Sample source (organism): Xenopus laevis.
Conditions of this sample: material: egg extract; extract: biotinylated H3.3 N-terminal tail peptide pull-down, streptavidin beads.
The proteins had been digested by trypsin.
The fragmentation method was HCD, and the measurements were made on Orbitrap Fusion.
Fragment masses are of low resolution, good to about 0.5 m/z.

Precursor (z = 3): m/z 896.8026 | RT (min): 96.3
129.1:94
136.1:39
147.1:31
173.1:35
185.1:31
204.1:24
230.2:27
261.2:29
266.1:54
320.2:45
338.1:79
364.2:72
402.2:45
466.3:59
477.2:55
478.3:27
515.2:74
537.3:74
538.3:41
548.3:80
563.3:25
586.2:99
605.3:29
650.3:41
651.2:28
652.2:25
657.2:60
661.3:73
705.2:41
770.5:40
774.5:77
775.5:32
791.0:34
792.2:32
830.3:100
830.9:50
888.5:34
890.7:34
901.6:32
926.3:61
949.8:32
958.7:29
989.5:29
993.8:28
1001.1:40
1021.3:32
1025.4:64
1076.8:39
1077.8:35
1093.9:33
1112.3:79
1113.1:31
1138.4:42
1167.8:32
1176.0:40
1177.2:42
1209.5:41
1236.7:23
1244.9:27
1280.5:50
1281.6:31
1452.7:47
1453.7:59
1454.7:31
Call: SLHQAILDETKGDYETILIALCGGK
Posterior probability: 99%
Formula: C118H194N30O39S
Observed mass: 2687.386 Da
Peaks accounted for: 830.3 = y23^3; 129.1 = y1-18; 548.3 = y6; 338.1 = b3; 1112.3 = y21^2; 774.5 = y8; 537.3 = b5; 661.3 = y7; 364.2 = y4; 466.3 = b4; 477.2 = y5; 1280.5 = y12; 1452.7 = y14; 650.3 = b6; 705.2 = b13^2; 1176.0 = y22^2; 1076.8 = y20^2; 136.1 = immonium Y; 173.1 = a2; 791.0 = y15^2; 901.6 = b16^2; 775.5 = y8 iso1; 1281.6 = y12 iso1; 147.1 = y1; 261.2 = y3; 989.5 = b9-18; 1244.9 = y23^2; 204.1 = y2; 1236.7 = b11